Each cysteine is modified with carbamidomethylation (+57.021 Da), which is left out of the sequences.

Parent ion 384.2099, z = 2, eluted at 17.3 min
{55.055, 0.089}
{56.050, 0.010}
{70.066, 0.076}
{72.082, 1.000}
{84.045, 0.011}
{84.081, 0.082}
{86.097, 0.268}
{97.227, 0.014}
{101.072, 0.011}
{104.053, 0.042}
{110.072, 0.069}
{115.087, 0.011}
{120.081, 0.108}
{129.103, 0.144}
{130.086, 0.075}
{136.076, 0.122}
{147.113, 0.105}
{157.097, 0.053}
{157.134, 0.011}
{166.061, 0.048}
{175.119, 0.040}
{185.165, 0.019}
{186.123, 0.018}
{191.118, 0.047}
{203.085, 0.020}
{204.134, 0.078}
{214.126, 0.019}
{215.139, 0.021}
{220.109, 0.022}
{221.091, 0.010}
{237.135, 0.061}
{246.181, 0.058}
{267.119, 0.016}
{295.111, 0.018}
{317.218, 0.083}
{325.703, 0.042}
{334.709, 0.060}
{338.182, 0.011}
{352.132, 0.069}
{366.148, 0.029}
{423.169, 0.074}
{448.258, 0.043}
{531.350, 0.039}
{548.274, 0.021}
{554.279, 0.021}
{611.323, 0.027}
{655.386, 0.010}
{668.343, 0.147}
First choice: VGYMAVK - 99%
Modifications: none; Elemental formula: C35H58N8O9S; Theoretical neutral mass: 766.4047 Da; Mass error: +0.7 ppm; Matched intensity: 64%; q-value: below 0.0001; Species: Myxococcus xanthus; Measured neutral mass: 766.405 Da
Peak annotations:
147.11  y1
246.18  y2
317.22  y3
448.26  y4
611.32  y5
668.34  y6
157.10  b2
130.09  y1-NH3
129.10  a2
203.09  internal MA
221.09  internal GY
267.12  internal YM-CO
295.11  internal YM
352.13  internal GYM
366.15  internal YMA
423.17  internal GYMA
72.08  V immonium
84.08  K-NH3 immonium
104.05  M immonium
136.08  Y immonium

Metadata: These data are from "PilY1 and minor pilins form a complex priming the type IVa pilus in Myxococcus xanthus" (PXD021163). Origin (species): Myxococcus xanthus DK 1622. Digest: trypsin. Which instrument? Q Exactive.